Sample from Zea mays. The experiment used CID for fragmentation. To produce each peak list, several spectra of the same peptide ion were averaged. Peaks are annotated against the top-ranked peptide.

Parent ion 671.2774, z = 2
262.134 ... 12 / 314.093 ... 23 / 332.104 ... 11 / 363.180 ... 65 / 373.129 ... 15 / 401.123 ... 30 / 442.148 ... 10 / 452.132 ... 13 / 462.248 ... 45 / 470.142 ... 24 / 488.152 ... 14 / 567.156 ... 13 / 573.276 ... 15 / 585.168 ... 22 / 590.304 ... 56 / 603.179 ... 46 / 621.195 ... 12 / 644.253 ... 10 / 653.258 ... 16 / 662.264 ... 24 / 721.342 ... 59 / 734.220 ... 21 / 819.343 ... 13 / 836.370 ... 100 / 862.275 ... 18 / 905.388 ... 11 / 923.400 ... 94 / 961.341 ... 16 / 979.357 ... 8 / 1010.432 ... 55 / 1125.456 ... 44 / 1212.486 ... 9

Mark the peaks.
y2 262.134 | b3-H2O 314.093 | b3 332.104 | y3 363.180 | b4-H2O 401.123 | y4 462.248 | b5-H2O 488.152 | y5-NH3 573.276 | y5 590.304 | b6-H2O 603.179 | b6 621.195 | parent-H2O(2+) 662.264 | y6 721.342 | b7-H2O 734.220 | y7-NH3 819.343 | y7 836.370 | b8-H2O 862.275 | y8-H2O 905.388 | y8 923.400 | b9-H2O 961.341 | b9 979.357 | y9 1010.432 | y10 1125.456 | y11 1212.486

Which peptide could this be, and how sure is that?
ESDSSDMQVTDK
Conf.: confident

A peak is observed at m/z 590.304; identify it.
m/z 590.304, ion y5, the last 5 residues (QVTDK), charge 1+.

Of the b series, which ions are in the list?
b3, b6 and b9.

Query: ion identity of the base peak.
The ion y7 accounts for m/z 836.370: the last 7 residues (DMQVTDK), charge 1+.